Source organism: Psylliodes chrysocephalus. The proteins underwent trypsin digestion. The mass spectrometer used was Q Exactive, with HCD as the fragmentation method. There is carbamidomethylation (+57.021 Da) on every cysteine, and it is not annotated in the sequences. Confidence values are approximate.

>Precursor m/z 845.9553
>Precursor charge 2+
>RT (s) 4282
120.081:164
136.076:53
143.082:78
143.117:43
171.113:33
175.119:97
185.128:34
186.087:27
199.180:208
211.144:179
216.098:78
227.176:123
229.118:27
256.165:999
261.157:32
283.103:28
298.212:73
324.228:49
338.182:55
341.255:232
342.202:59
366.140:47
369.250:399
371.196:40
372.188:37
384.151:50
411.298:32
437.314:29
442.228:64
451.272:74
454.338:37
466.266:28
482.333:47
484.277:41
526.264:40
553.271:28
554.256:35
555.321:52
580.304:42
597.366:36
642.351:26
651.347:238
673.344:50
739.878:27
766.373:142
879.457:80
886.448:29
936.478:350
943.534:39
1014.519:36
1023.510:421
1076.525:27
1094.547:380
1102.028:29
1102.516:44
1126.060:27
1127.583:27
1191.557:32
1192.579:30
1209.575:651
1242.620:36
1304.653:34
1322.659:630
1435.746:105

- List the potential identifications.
  AALILDASGLDAELYR
Estimated probability: 0.99

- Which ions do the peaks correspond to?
  175.119 (y1), 338.182 (y2), 580.304 (y4), 651.347 (y5), 766.373 (y6), 879.457 (y7), 936.478 (y8), 1023.510 (y9), 1094.547 (y10), 1209.575 (y11), 1322.659 (y12), 1435.746 (y13), 143.082 (b2), 256.165 (b3), 369.250 (b4), 482.333 (b5), 597.366 (b6), 1191.557 (y11-H2O), 1304.653 (y12-H2O), 341.255 (a4), 454.338 (a5), 143.117 (internal GL-CO), 171.113 (internal GL), 185.128 (internal AL), 199.180 (internal LI-CO), 216.098 (internal ASG), 227.176 (internal LI), 229.118 (internal LD), 298.212 (internal ALI), 342.202 (internal ILD), 411.298 (internal ALIL), 136.076 (imm(Y))